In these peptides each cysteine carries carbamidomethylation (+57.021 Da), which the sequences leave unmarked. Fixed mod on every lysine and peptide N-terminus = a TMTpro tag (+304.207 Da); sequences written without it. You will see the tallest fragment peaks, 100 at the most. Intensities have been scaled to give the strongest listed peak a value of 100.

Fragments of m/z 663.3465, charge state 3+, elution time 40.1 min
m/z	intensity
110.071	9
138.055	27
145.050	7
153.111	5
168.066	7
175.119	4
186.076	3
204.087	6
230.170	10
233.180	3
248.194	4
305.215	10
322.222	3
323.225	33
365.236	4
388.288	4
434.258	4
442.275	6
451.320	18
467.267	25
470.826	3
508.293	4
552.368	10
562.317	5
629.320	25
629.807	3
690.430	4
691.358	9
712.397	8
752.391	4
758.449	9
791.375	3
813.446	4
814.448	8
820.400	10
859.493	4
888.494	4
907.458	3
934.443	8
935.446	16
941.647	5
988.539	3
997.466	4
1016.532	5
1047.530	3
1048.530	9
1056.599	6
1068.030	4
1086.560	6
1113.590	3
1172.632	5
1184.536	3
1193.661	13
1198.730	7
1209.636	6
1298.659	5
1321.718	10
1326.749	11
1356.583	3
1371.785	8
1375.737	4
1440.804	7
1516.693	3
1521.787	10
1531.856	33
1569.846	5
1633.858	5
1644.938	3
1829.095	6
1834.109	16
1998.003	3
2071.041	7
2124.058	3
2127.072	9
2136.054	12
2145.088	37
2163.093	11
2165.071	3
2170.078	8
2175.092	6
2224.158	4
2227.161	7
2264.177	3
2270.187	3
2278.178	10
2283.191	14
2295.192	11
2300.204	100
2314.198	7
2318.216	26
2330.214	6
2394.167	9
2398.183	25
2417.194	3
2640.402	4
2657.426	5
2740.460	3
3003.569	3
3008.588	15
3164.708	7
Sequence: EQEENIQTCTK
Confidence in the match: probable
Modifications: only the fixed ones
Formula: C70[13C]14H140N18[15N]4O30S
Calculated mass: 1987.0178 Da
Error: -0.0 ppm
Backbone bonds with an ion: 10 of 10
From protein: Human immunodeficiency virus type I enhancer-binding protein 2 homolog (Hivep2, Q00900)
Position in protein: 2312-2322
Taxon: Rattus norvegicus
Measured neutral mass: 1987.018 Da
Residues the ladder does not order: none
Fragment matches: 451.320 (y1 +K), 552.368 (y2 +T), 712.397 (y3 +C), 813.446 (y4 +T), 434.258 (b1 +E), 562.317 (b2 +Q), 691.358 (b3 +E), 820.400 (b4 +E), 934.443 (b5 +N), 1047.530 (b6 +I), 305.215 (cleaved tag)

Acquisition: In terms of species, the sample is from Rattus norvegicus. Proteolysis: trypsin. Acquisition was done on Q Exactive HF.